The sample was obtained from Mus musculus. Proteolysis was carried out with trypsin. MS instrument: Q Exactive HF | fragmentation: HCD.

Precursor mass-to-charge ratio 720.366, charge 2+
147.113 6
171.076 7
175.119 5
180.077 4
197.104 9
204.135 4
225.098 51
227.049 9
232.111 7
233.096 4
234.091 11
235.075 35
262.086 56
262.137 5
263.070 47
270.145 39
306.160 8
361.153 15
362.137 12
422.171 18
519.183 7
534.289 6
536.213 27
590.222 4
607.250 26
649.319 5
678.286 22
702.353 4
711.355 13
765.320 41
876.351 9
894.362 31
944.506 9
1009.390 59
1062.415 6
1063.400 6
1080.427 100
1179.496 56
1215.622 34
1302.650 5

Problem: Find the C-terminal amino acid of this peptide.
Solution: K, that is, lysine.

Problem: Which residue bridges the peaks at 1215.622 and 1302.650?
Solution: The distance between the peaks is 87.028, which fits the residue mass of serine (S), 87.032.

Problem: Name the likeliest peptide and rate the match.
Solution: HSPSSPVVDTTQGK
Conf.: probable

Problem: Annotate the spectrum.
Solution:
147.113: y1
197.104: a2
204.135: y2
225.098: b2
534.289: y5
649.319: y6
711.355: p-H2O²⁺
944.506: y9
1215.622: y12
1302.650: y13